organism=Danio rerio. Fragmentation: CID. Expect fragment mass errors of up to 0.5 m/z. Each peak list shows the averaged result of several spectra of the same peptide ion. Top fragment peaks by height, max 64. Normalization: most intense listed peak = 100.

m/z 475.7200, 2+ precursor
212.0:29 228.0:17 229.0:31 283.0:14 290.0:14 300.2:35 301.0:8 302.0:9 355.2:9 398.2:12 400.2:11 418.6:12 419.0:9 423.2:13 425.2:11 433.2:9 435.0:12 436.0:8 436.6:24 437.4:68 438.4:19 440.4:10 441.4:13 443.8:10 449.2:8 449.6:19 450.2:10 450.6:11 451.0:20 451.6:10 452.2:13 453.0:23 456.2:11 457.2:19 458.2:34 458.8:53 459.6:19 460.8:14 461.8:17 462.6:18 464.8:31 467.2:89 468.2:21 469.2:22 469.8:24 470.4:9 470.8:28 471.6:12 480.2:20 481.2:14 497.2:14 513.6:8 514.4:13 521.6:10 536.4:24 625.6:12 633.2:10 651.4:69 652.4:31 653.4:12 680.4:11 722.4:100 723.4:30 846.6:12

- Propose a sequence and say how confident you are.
  NNADVFDR
ID confidence: confident

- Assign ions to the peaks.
  y6 722.4
prec-H2O++ 467.2
y5 651.4
y3 437.4
b3 300.2
y5 M+1 652.4
y6 M+1 723.4
y4 536.4
y3 M+1 438.4
b4-NH3 398.2
y7++ 419.0